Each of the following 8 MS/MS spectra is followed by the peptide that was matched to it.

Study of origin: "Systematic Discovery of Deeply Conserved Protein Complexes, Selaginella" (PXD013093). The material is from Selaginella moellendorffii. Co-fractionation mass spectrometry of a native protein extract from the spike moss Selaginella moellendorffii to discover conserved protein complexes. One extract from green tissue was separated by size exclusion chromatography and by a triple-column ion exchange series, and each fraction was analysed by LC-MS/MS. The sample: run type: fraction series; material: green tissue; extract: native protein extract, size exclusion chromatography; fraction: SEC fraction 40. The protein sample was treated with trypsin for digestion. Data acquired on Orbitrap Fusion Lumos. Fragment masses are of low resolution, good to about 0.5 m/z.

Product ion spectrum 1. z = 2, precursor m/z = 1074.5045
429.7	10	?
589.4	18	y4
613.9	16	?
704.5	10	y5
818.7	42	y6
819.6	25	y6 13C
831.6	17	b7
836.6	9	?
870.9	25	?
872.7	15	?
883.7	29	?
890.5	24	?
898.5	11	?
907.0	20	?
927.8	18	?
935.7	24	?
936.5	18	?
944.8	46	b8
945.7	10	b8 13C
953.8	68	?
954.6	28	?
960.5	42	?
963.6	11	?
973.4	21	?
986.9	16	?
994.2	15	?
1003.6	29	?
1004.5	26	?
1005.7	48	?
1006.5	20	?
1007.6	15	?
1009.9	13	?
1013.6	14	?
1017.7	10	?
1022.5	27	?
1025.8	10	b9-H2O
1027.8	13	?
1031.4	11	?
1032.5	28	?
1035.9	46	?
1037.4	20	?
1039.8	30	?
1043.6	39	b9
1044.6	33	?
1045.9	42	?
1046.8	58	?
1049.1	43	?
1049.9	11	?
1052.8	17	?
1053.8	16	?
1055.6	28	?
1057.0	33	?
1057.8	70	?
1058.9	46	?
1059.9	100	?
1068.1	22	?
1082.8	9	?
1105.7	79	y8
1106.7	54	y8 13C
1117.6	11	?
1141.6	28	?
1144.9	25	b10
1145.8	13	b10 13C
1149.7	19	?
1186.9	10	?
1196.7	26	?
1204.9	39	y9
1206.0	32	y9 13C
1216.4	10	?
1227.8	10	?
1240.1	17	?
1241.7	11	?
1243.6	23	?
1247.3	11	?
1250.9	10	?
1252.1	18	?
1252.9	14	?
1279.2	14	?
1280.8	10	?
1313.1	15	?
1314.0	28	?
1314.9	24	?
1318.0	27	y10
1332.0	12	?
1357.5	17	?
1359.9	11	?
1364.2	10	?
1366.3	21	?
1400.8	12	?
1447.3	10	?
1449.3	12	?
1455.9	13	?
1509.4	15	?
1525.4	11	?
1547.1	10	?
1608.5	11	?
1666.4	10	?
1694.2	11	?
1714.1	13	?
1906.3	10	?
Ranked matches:
  DQPDFVEIVTWNDWVER	highly likely
PTMs: none; Chemical formula: C98H138N24O31; Calculated mass: 2146.9960 Da

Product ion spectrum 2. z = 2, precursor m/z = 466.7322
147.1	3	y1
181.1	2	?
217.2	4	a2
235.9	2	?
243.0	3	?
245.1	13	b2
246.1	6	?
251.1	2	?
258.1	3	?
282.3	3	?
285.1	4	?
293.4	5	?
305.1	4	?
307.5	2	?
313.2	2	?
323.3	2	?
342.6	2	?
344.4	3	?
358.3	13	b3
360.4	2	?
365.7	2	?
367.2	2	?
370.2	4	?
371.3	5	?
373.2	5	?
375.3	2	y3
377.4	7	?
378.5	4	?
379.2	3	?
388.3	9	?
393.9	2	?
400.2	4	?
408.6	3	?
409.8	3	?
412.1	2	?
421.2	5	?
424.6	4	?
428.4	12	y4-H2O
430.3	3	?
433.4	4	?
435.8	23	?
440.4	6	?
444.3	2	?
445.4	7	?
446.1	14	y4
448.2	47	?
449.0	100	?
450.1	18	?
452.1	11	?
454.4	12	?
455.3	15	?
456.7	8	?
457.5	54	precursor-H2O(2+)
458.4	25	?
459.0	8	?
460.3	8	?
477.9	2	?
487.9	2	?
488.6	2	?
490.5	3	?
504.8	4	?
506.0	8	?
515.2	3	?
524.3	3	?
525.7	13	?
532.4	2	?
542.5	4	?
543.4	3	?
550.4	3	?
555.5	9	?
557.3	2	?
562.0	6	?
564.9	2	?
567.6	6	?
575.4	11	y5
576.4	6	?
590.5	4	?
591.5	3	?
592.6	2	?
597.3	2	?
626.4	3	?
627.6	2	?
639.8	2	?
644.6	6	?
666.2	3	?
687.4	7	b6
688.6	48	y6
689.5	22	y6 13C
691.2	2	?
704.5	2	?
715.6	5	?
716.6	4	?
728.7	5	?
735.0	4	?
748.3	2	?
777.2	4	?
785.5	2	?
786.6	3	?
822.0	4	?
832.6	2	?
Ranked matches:
  DELEAEVK	highly likely
PTMs: none; Chemical formula: C39H65N9O17; Calculated mass: 931.4498 Da

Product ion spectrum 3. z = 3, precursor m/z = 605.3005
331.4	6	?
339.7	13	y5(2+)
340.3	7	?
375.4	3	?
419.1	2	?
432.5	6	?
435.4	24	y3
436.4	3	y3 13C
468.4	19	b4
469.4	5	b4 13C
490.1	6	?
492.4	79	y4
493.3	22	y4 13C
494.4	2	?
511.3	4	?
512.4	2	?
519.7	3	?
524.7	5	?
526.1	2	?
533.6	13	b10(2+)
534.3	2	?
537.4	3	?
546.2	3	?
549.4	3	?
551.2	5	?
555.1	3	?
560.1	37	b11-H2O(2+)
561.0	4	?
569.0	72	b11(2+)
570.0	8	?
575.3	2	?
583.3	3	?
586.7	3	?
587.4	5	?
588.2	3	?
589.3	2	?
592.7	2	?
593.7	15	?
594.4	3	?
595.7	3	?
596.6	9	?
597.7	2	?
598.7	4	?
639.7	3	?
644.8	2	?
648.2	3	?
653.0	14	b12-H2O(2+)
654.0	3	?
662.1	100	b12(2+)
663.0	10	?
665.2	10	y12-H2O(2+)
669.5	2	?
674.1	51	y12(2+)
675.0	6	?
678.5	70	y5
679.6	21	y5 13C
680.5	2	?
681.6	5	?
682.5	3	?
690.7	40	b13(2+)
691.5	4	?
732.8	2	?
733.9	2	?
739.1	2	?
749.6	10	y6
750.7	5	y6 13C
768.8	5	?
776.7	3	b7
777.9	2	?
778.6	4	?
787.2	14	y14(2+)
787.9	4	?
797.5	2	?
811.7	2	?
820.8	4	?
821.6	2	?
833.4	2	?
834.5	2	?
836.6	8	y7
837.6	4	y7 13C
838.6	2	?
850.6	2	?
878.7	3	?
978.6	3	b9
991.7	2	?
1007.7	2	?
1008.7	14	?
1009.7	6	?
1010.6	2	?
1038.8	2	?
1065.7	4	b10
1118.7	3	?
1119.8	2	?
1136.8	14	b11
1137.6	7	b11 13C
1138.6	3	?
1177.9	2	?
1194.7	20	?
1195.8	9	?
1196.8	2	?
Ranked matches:
  KLPEPPNSDSAWGPYR	almost certain
PTMs: none; Chemical formula: C82H120N22O25; Calculated mass: 1812.8795 Da

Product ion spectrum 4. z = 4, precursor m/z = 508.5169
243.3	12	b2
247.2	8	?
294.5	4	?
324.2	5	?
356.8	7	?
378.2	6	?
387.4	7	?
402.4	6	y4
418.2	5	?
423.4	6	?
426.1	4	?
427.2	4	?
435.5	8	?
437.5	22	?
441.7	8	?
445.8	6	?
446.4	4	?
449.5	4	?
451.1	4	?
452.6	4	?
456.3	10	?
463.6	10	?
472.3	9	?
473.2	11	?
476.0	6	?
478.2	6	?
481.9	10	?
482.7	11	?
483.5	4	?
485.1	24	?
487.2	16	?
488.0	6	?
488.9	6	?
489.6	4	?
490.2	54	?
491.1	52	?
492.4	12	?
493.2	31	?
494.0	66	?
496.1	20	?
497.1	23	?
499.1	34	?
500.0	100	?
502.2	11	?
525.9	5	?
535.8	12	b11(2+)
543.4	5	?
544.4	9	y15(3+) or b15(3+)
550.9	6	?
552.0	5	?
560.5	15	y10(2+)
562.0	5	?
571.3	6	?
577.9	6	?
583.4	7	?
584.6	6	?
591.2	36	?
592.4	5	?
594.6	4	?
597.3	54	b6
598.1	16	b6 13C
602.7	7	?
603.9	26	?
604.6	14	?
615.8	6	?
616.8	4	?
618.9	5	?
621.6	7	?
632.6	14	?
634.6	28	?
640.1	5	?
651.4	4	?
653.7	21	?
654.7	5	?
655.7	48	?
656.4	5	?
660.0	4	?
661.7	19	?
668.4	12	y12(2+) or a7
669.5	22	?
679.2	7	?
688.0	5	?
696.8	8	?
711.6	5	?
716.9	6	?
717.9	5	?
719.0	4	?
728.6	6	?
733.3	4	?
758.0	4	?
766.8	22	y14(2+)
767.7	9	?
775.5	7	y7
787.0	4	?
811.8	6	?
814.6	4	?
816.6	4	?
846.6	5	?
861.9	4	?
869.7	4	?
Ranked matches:
  IEGTVPVTDGTWHHVAGVR	highly likely
PTMs: none; Chemical formula: C90H139N27O27; Calculated mass: 2030.0334 Da

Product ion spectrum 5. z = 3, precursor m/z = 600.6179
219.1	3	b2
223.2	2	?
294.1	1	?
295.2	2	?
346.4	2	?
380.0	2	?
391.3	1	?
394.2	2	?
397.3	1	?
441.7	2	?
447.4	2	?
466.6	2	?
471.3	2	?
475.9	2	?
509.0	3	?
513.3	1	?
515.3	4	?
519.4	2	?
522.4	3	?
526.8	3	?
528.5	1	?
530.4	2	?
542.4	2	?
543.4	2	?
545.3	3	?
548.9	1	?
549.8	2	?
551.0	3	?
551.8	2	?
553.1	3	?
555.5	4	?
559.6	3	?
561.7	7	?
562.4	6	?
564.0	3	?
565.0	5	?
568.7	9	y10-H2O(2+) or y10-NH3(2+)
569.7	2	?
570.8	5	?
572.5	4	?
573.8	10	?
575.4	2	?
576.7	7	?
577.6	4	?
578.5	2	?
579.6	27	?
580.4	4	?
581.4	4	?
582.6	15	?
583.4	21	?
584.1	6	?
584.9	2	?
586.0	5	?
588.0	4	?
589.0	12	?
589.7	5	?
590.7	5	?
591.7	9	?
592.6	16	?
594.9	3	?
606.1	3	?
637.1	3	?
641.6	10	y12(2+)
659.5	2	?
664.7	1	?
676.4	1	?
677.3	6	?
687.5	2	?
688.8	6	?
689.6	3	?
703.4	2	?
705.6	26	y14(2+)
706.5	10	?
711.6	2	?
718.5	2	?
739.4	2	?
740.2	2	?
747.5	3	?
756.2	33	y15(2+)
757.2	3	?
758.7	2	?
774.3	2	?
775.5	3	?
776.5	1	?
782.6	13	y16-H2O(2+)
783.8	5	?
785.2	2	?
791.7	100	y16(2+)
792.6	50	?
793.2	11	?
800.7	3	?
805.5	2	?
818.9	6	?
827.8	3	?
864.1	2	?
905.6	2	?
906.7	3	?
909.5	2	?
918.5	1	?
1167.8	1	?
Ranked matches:
  AM[Oxidation]ATGAAGSSYQGTVFHK	almost certain
PTMs: oxidation on M2; Chemical formula: C77H118N22O26S; Calculated mass: 1798.8308 Da

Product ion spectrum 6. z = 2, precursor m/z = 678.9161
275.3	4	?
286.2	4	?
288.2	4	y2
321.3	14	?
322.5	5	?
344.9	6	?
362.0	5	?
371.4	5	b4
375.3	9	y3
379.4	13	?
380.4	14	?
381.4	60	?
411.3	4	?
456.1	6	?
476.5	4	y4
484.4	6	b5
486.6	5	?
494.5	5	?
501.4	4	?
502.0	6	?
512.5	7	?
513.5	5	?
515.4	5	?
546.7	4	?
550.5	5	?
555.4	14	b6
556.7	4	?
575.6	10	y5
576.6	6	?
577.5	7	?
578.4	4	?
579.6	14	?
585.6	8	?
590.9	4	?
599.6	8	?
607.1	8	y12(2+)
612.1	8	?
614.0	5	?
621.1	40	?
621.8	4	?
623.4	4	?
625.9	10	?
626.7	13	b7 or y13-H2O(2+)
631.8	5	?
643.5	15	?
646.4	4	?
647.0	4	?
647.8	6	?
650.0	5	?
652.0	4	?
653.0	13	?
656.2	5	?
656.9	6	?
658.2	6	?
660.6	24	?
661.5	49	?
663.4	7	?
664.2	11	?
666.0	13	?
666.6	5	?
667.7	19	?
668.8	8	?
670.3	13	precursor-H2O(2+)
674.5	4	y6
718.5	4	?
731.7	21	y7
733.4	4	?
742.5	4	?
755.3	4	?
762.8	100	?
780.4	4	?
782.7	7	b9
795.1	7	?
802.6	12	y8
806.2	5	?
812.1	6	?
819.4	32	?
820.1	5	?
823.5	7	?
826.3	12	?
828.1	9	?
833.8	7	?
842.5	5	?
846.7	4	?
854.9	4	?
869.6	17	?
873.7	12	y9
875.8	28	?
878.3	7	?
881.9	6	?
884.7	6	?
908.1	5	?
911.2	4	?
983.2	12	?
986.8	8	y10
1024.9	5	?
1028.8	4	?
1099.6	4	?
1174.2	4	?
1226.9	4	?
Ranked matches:
  SGLLLAAGVVTSLR	highly likely
PTMs: none; Chemical formula: C60H109N17O18; Calculated mass: 1355.8136 Da

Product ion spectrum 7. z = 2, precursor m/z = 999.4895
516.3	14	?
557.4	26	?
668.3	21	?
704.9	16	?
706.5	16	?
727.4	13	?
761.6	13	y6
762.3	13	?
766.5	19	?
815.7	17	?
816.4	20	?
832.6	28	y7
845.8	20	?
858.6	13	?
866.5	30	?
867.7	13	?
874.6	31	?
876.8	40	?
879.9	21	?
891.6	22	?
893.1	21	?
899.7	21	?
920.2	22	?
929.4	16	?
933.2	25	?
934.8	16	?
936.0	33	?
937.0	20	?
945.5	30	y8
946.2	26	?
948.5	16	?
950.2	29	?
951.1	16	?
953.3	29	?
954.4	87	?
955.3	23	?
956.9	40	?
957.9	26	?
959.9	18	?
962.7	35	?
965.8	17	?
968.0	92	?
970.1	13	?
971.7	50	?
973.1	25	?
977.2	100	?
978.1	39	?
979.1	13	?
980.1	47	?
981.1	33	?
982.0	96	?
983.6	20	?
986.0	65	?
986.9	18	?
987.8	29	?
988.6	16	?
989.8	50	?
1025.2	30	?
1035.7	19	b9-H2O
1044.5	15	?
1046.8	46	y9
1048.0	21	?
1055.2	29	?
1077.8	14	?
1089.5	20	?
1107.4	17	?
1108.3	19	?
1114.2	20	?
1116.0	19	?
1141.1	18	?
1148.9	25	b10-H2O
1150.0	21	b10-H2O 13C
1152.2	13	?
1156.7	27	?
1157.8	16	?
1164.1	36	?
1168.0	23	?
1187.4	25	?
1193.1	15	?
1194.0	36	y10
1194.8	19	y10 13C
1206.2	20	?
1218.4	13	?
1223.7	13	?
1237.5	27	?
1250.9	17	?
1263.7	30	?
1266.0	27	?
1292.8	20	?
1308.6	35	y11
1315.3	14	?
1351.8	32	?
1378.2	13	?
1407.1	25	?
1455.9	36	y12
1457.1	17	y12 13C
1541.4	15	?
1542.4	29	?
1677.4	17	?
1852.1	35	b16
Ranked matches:
  SNLEVFDFTIAEEDLQK	highly likely
PTMs: none; Chemical formula: C89H136N20O32; Calculated mass: 1996.9630 Da

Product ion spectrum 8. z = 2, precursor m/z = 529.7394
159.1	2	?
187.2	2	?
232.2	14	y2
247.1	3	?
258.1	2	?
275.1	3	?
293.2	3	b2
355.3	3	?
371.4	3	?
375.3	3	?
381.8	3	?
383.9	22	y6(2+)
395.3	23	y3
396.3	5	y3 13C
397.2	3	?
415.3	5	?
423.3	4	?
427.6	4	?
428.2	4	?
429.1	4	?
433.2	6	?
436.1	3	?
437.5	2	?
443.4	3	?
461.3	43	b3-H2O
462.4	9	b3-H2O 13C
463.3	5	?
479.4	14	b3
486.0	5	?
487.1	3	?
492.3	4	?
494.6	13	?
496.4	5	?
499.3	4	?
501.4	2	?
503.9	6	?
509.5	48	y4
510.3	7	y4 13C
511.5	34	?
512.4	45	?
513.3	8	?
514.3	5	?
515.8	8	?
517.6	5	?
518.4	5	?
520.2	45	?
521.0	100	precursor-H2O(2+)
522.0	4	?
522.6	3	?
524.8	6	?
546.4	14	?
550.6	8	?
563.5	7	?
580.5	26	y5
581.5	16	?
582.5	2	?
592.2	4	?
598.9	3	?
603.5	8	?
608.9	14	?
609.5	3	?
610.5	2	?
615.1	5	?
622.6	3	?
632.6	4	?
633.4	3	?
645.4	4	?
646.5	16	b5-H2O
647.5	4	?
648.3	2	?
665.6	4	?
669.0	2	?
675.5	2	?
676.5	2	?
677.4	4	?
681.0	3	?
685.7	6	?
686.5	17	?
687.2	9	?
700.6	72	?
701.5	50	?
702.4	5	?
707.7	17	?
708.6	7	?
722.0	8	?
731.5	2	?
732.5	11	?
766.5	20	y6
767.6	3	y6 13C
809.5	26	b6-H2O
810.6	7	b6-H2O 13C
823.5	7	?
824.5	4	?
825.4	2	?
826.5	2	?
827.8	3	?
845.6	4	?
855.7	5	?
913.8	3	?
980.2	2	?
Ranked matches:
  EYWANYGR	highly likely
PTMs: none; Chemical formula: C49H63N13O14; Calculated mass: 1057.4617 Da